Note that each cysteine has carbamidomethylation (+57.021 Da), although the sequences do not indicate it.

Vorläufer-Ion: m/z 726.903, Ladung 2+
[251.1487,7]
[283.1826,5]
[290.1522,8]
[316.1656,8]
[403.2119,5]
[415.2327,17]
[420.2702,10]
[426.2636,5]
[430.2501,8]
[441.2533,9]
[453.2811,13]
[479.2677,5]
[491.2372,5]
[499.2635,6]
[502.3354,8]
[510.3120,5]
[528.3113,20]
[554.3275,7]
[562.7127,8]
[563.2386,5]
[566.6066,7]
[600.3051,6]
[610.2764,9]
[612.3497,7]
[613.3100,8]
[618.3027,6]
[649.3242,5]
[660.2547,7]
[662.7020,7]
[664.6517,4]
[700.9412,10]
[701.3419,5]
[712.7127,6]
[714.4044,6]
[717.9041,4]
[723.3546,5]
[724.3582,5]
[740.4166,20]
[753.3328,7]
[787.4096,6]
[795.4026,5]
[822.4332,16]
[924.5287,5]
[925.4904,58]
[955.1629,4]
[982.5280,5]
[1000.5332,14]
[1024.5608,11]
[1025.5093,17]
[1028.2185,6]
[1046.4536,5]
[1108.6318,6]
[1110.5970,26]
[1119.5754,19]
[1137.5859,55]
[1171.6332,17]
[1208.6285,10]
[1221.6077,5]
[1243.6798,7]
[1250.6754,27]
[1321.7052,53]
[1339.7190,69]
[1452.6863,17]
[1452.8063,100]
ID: LPAFVGQWTHLAL (prob. 99%)
Chemical formula: C71H105N17O16
Calculated monoisotopic mass: 1451.7925 Da
Source protein: Collagen alpha-1(XVIII) chain (COL18A1, P39060)
Organism: Homo sapiens
Neutral mass: 1451.791 Da
Stretches of unproven order: P2-A3, G6-Q7
Peak labels: int HL 251.1487; int PAF 316.1656; int PAFV 415.2327; y4 453.2811; b5-H2O 510.3120; b5 528.3113; y5 554.3275; y11-NH3^2 613.3100; p-H2O^2 717.9041; y6 740.4166; y8 925.4904; b9-H2O 982.5280; b9 1000.5332; y9 1024.5608; b10-H2O 1119.5754; b10 1137.5859; y10 1171.6332; b11 1250.6754; b12 1321.7052; y12 1339.7190; p 1452.8063

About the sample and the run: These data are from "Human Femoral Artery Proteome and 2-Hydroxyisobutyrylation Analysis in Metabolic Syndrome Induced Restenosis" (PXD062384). The analysed material came from Homo sapiens. The protein sample was treated with trypsin for digestion. Data acquired on timsTOF Pro. Fragments with a clear isotope pattern were recalculated as singly charged ions.